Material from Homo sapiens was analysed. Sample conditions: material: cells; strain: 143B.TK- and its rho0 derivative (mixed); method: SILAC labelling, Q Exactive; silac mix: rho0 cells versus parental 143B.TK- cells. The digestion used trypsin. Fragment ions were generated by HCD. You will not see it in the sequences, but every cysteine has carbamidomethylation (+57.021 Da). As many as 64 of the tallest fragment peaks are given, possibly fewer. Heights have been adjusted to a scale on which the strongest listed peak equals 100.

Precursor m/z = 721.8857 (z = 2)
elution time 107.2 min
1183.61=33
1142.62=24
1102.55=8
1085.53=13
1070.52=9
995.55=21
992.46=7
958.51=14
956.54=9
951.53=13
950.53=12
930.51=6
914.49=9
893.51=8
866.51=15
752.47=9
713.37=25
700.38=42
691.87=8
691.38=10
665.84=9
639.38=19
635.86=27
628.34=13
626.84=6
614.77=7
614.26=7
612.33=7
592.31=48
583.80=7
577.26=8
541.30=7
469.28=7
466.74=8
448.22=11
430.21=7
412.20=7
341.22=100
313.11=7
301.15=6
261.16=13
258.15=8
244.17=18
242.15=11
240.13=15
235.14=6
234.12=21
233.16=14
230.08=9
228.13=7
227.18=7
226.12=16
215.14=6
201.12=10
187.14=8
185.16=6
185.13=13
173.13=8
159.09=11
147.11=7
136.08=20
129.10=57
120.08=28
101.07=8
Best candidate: [Carbamyl]-EKFENLGIQPPK
Posterior probability: 0.99
Could also be: none
Molecular formula: C65H103N17O20
Calculated monoisotopic mass: 1441.7565 Da
Mass error: +0.2 ppm
Bond coverage: 10 of 11
Species: Homo sapiens
Residues whose order the peaks leave open: G7-I8
Ions assigned: y1 +K = 147.11; y2 +P = 244.17; y3 +P = 341.22; y4 +Q = 469.28; y6 +GI = 639.38; y7 +L = 752.47; y8 +N = 866.51; y9 +E = 995.55; y10 +F = 1142.62; y11++ +K = 635.86; b2 +[Carbamyl]-EK = 301.15; b3 +F = 448.22; b4 +E = 577.26; b9 = 1102.55; y1-H2O = 129.10; b3-H2O = 430.21; b9-NH3 = 1085.53; parent-NH3++ = 713.37; imm(Q) = 101.07; imm(F) = 120.08